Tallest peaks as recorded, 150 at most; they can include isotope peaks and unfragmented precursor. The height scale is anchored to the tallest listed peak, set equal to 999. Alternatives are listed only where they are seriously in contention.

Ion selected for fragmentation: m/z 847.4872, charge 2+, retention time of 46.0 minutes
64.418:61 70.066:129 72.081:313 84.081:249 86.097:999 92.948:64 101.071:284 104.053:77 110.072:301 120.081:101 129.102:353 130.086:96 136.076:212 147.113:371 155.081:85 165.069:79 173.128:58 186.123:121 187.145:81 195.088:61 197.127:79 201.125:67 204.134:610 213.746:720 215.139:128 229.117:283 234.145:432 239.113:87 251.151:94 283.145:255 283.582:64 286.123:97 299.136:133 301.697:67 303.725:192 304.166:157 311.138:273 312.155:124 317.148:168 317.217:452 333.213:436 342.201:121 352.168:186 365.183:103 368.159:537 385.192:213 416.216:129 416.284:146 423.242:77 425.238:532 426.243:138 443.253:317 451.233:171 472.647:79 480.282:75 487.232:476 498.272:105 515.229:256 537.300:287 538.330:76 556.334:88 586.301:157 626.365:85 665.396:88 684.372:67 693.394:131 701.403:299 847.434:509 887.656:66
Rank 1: IDLTLHTAKPGMVIGK
Certainty: 99%
Modified residues: none
Chemical formula: C76H132N20O21S
Matched intensity: 53%
Backbone bonds with an ion: 10 of 15
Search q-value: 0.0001
Measured neutral mass: 1692.960 Da
Order not fixed by the main ion series: I1-D2, T7-K9, P10-M12
Identified fragments: y1 = 147.113; y2 = 204.134; y3 = 317.217; y4 = 416.284; y7 = 701.403; y12++ = 626.365; b2 = 229.117; b3 = 342.201; b4 = 443.253; b5 = 556.334; b6 = 693.394; y1-H2O = 129.102; y1-NH3 = 130.086; y2-H2O = 186.123; y7-NH3 = 684.372; b4-H2O = 425.238; b5-H2O = 538.330; b10-NH3++ = 537.300; a2 = 201.125; a6 = 665.396; int(PG) = 155.081; int(LT-CO) = 187.145; int(LT-H2O) = 197.127; int(LT) = 215.139; int(HT) = 239.113; int(LH) = 251.151; int(PGM) = 286.123; int(PGMV) = 385.192; int(PGMVI) = 498.272; imm. P = 70.066; imm. V = 72.081; imm. K-NH3 = 84.081; imm. L/I = 86.097; imm. M = 104.053; imm. H = 110.072; b4-H2O M+1 = 426.243

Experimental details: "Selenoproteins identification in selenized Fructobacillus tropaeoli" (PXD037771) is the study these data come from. The sample was prepared from Fructobacillus tropaeoli. Sample details: strain: CRL 2034; material: cell-free extract; medium: MRSf; time: 24 h growth; extract: size-exclusion chromatography selenium peak fraction, trypsin digest. Digestion of the proteins employed trypsin. Data were collected with HCD fragmentation on Q Exactive HF.